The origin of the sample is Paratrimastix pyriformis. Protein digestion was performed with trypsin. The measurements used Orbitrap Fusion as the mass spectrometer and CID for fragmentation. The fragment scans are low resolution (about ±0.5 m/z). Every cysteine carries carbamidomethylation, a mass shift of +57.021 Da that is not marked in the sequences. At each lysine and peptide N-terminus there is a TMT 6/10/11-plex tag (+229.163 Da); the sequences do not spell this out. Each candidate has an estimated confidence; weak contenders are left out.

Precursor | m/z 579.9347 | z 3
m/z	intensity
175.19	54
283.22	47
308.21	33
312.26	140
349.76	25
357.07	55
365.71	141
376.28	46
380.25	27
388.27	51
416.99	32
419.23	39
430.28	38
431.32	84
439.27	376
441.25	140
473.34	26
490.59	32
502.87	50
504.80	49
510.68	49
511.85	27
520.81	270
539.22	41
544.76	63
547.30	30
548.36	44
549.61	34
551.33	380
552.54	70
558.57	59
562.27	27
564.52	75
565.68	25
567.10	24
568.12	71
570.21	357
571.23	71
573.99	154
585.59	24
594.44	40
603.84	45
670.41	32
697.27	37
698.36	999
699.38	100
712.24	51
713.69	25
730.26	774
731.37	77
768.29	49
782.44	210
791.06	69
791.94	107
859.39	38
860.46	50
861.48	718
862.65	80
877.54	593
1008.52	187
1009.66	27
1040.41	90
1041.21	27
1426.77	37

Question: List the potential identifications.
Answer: SAYFYFCEEHR (prob. 99%)

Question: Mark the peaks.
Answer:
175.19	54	y1
283.22	47	unassigned
308.21	33	unassigned
312.26	140	y2
349.76	25	unassigned
357.07	55	unassigned
365.71	141	y5(2+)
376.28	46	unassigned
380.25	27	unassigned
388.27	51	b2
416.99	32	unassigned
419.23	39	unassigned
430.28	38	y6-18(2+)
431.32	84	b5(2+)
439.27	376	y6(2+)
441.25	140	y3
473.34	26	unassigned
490.59	32	unassigned
502.87	50	unassigned
504.80	49	b6(2+)
510.68	49	unassigned
511.85	27	unassigned
520.81	270	y7(2+)
539.22	41	unassigned
544.76	63	unassigned
547.30	30	unassigned
548.36	44	unassigned
549.61	34	unassigned
551.33	380	b3
552.54	70	unassigned
558.57	59	unassigned
562.27	27	unassigned
564.52	75	unassigned
565.68	25	unassigned
567.10	24	unassigned
568.12	71	unassigned
570.21	357	y4
571.23	71	y4 M+1
573.99	154	parent-18(3+)
585.59	24	unassigned
594.44	40	y8(2+)
603.84	45	unassigned
670.41	32	a4
697.27	37	unassigned
698.36	999	b4
699.38	100	b4 M+1
712.24	51	unassigned
713.69	25	unassigned
730.26	774	y5
731.37	77	y5 M+1
768.29	49	unassigned
782.44	210	b10(2+)
791.06	69	unassigned
791.94	107	unassigned
859.39	38	y6-18
860.46	50	unassigned
861.48	718	b5
862.65	80	b5 M+1
877.54	593	y6
1008.52	187	b6
1009.66	27	b6 M+1
1040.41	90	y7
1041.21	27	unassigned
1426.77	37	b9

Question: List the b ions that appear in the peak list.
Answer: b2, b3, b4, b5, b6, b9 and b10.

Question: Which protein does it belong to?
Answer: Thioredoxin reductase (PAPYR_1168, A0ABQ8US97), residues 19 to 29.

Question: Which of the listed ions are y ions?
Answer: y1, y2, y3, y4, y5, y6, y7 and y8.